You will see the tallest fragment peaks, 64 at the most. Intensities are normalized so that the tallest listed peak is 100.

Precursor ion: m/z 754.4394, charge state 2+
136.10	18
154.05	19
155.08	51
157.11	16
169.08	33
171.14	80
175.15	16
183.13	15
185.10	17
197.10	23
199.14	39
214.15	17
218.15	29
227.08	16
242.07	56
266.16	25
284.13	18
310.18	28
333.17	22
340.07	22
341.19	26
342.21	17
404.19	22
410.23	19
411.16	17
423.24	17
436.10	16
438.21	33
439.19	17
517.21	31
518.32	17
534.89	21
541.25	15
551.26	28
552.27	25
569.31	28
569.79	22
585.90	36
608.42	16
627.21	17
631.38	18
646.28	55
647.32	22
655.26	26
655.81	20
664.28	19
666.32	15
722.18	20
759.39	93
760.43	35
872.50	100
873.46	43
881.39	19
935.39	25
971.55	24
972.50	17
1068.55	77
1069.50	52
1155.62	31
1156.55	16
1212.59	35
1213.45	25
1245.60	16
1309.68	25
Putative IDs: {"VVPGSPVIIELADAK": 0.99}
Calculated mass: 1506.8657 Da
Mass error: -1.0 ppm
Matched intensity: 50%
Backbone bonds with an ion: 12 of 14
From protein: Dihydrolipoyl dehydrogenase (Tery_3171, Q10ZM5)
Residues: 245-259
Order taken from the database: A14-K15
Fragment matches: y8 at 872.50, y7 at 759.39, a2 at 171.14, y10 at 1068.55, y6 at 646.28, y10 isotope at 1069.50, y8 isotope at 873.46, b2 at 199.14, y7 isotope at 760.43, y12 at 1212.59, y11 at 1155.62, y5 at 517.21, y2 at 218.15, y13 2+ at 655.26, y13 at 1309.68, y12 isotope at 1213.45, y9 at 971.55, y6 isotope at 647.32, y3 at 333.17, y4 at 404.19, y10 2+ at 534.89, y9 isotope at 972.50, y11 isotope at 1156.55

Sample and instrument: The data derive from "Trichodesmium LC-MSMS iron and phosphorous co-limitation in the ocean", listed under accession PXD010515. Sample origin: Trichodesmium erythraeum IMS101. The sample: strain: IMS101. Digestion enzyme: trypsin. The peptides were measured on Orbitrap Fusion. Low-resolution MS/MS; allow 0.5 m/z on fragment masses.